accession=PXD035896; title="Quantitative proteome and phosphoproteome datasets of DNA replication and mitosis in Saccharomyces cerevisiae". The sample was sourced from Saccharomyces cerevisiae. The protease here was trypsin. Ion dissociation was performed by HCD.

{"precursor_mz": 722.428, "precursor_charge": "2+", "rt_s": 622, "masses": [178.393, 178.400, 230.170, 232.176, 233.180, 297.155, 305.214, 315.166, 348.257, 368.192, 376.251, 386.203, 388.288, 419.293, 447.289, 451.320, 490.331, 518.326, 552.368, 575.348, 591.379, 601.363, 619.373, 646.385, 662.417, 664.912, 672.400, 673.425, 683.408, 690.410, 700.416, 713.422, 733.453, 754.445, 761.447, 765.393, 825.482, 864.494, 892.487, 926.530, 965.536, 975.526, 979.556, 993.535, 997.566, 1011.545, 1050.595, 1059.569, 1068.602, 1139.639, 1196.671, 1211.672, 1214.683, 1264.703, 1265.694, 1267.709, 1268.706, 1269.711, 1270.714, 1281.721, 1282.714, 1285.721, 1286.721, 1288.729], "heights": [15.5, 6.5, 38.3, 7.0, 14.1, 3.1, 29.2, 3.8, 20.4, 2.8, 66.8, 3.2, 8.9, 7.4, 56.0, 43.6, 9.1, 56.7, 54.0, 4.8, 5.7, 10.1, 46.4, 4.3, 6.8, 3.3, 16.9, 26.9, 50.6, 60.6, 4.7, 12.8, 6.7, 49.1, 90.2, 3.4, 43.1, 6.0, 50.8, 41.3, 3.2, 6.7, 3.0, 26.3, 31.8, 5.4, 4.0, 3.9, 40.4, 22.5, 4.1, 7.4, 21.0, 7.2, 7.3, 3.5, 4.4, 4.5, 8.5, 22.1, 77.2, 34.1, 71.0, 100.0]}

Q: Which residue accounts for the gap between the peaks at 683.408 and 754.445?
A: Spacing 71.037 -> alanine (A), residue mass 71.037.

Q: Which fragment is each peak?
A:
  451.320 y1 +K(tmtpro)
  552.368 y2 +T
  683.408 y3 +M
  754.445 y4 +A
  825.482 y5 +A
  926.530 y6 +T
  997.566 y7 +A
  1068.602 y8 +A
  376.251 b1 +(tmtpro)-A
  447.289 b2 +A
  518.326 b3 +A
  619.373 b4 +T
  690.410 b5 +A
  761.447 b6 +A
  892.487 b7 +M
  993.535 b8 +T
  979.556 y7-H2O
  1050.595 y8-H2O
  601.363 b4-H2O
  672.400 b5-H2O
  975.526 b8-H2O
  348.257 a1
  419.293 a2
  490.331 a3
  591.379 a4
  662.417 a5
  733.453 a6
  864.494 a7
  965.536 a8
  713.422 prec-H2O 2+
  315.166 int. AATA
  305.214 intact tag

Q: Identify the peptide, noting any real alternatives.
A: (tmtpro)-AAATAAMTK(tmtpro) (99%)